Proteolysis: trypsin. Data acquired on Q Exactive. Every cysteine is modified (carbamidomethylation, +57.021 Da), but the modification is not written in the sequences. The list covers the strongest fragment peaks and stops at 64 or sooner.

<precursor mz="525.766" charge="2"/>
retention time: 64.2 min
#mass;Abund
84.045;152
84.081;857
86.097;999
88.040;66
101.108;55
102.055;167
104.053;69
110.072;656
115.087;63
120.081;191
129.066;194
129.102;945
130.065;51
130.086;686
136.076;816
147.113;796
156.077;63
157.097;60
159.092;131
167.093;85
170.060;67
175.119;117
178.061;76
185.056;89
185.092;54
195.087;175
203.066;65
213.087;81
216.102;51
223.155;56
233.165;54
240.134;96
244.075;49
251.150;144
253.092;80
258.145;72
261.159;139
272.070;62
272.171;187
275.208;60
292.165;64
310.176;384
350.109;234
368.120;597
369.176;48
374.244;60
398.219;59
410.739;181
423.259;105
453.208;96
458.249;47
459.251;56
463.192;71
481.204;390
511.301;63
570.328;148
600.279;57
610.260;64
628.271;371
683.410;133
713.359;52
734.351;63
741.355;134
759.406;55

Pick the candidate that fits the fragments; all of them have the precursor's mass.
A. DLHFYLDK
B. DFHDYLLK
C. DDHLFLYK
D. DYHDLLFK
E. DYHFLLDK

C: DDHLFLYK.

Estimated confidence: 99%
Fragment ions:
K-NH3 immonium 84.08
L/I immonium 86.10
a1 88.04
K immonium 101.11
H immonium 110.07
F immonium 120.08
y1-H2O 129.10
y1-NH3 130.09
Y immonium 136.08
y1 147.11
a2 203.07
internal HL-CO 223.16
internal LF-CO 233.17
internal HL 251.15
internal DH 253.09
internal LF 261.16
y2-H2O 292.17
y2 310.18
b3-H2O 350.11
b3 368.12
internal LFL 374.24
internal HLF 398.22
y6²⁺ 410.74
y3 423.26
a4 453.21
y7-H2O²⁺ 459.25
b4-H2O 463.19
b4 481.20
internal HLFL 511.30
y4 570.33
a5 600.28
b5-H2O 610.26
b5 628.27
y5 683.41
a6 713.36
b6 741.36